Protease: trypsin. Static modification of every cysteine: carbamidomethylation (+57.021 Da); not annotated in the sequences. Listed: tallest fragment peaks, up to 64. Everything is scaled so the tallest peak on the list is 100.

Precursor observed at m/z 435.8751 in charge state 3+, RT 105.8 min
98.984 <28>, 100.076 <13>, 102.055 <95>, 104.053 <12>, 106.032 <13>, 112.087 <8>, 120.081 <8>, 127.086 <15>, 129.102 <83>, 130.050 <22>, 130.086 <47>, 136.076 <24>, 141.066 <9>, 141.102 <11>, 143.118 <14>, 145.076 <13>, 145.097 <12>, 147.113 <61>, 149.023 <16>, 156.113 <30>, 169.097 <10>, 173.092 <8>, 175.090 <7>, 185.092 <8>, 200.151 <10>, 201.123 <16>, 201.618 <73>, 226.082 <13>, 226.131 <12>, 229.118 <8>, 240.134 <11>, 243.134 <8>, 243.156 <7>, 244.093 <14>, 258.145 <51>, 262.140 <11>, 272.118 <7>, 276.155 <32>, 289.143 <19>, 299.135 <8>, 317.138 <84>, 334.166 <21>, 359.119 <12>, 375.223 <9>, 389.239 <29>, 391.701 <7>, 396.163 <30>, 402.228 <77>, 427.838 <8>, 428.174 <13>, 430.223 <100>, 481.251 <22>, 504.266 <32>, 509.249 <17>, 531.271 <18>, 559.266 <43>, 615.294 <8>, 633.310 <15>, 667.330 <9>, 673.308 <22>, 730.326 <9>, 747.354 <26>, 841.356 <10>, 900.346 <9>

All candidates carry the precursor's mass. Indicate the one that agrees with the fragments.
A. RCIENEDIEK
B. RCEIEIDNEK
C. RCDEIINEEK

A, sequence RCIENEDIEK.

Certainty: firm
Ions assigned: E immonium = 102.055; R-NH3 immonium = 112.087; y1-H2O = 129.102; y1-NH3 = 130.086; y1 = 147.113; int. DI-CO = 201.123; int. EN-H2O = 226.082; int. DI = 229.118; int. IE = 243.134; int. EN = 244.093; y2-H2O = 258.145; y2 = 276.155; a2 = 289.143; b2 = 317.138; int. NED = 359.119; y3 = 389.239; a3 = 402.228; b3 = 430.223; y4 = 504.266; a4 = 531.271; b4 = 559.266; y5-H2O = 615.294; y5 = 633.310; b5 = 673.308; y6-NH3 = 730.326; y6 = 747.354; b7-NH3 = 900.346